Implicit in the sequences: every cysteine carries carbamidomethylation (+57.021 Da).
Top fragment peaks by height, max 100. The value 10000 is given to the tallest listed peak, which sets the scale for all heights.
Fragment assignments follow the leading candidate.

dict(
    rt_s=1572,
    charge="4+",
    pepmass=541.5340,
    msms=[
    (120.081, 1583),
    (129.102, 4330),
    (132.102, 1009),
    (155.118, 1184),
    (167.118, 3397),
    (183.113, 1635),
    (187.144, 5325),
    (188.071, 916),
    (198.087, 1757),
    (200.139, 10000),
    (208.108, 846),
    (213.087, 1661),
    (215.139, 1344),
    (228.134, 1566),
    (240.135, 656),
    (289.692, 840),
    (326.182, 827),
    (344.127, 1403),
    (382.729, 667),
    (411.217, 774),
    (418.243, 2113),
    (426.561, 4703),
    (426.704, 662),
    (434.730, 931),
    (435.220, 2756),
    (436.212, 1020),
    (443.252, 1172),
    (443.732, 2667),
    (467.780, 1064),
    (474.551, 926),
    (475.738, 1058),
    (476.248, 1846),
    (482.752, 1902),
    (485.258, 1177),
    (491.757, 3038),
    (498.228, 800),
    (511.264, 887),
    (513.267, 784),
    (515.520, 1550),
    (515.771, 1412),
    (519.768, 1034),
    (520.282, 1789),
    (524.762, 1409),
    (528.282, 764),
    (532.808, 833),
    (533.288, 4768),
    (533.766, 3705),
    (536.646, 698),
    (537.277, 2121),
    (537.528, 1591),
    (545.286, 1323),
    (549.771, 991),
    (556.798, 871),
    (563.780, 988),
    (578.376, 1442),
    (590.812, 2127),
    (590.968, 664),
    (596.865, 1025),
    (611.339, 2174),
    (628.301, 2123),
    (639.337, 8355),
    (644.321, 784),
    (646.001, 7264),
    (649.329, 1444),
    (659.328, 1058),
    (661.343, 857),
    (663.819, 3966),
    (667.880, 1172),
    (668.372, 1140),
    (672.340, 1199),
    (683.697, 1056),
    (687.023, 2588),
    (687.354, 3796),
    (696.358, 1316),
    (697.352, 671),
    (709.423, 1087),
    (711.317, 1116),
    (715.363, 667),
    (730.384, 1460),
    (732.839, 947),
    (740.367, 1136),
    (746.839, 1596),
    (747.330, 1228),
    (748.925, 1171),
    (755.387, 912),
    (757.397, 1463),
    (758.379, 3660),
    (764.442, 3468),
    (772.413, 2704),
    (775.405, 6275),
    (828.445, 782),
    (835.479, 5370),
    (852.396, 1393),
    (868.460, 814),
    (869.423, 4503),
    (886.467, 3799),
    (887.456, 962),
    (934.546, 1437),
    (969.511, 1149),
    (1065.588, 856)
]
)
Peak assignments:
200.139 → a2
639.337 → y11++
646.001 → y16+++
835.479 → y7
426.561 → y11+++
869.423 → b7-NH3
687.354 → y12-H2O++
764.442 → y6
435.220 → b7-NH3++
772.413 → b6
443.732 → b7++
590.812 → y10++
537.277 → parent-NH3++++
418.243 → y7++
213.087 → int PD
537.528 → parent-NH3++++ iso1
120.081 → imm(F)
228.134 → b2
578.376 → y4
934.546 → y8
344.127 → int PDM
545.286 → int MREK
696.358 → y12++
467.780 → y8++
683.697 → y17+++
549.771 → b9++
434.730 → b7-H2O++
755.387 → b6-NH3
1065.588 → y9
289.692 → y4++
644.321 → b5
Best candidate: NIMREKNPDMVAGEKRKF - 99%
Chemical formula: C92H155N29O27S2 | Share of listed intensity explained: 43% | Cleavages seen: 11 of 17 | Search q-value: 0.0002 | Protein match: Eukaryotic translation initiation factor 2 subunit 2 (EIF2S2, P20042) | Protein's organism: Homo sapiens | Observed mass: 2162.107 Da | Stretches of unproven order: M3-E5, G13-E14, K15-F18

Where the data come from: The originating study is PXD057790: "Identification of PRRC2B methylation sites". This one is from Homo sapiens. Conditions of this sample: strain: HEK 293T; extract: chymotrypsin digest. The protease here was chymotrypsin. For these measurements the instrument was Q Exactive and fragmentation was done by HCD.